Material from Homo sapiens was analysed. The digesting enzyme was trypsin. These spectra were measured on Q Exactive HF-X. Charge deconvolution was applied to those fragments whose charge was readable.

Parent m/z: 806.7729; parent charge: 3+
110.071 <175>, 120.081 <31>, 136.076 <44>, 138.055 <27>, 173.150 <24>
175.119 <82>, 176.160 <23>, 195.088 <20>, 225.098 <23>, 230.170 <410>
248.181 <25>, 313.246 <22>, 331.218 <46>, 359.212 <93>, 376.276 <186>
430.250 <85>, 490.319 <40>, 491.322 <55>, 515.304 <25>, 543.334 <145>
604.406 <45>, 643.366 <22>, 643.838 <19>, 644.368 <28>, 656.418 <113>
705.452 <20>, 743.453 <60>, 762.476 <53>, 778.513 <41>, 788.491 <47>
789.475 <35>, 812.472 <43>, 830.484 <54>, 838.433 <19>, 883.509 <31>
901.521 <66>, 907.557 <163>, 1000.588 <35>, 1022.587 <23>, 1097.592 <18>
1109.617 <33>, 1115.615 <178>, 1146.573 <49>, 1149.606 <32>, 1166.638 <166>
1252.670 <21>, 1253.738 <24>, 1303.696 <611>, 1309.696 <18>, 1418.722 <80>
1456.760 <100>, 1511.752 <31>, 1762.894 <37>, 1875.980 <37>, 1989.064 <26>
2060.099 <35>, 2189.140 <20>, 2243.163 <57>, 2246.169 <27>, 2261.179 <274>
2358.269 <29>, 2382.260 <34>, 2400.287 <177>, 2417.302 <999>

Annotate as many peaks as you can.
175.119 = y1, 778.513 = y4, 907.557 = y5, 1022.587 = y6, 1109.617 = y7, 1166.638 = y8, 1303.696 = y9, 1418.722 = y10, 838.433 = y13^2+, 1762.894 = y14, 1875.980 = y15, 1989.064 = y16, 2060.099 = y17, 359.212 = b1, 430.250 = b2, 543.334 = b3, 656.418 = b4, 743.453 = b5, 830.484 = b6, 901.521 = b7, 1000.588 = b8, 1115.615 = b9, 1252.670 = b10, 1309.696 = b11, 1511.752 = b13, 1149.606 = y8-NH3, 643.838 = y9-NH3^2+, 812.472 = b6-H2O, 883.509 = b7-H2O, 331.218 = a1, 195.088 = int. HG, 604.406 = int. VK(+229.16)F, 110.071 = imm H, 120.081 = imm F, 230.170 = cleaved tag

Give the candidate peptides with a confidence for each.
(+229.16)-EALLSSAVDHGSDEVK(+229.16)FR [almost certain, 99%]

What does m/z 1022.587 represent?
m/z 1022.587, ion y6, the last 6 residues (DEVKFR), charge 1+.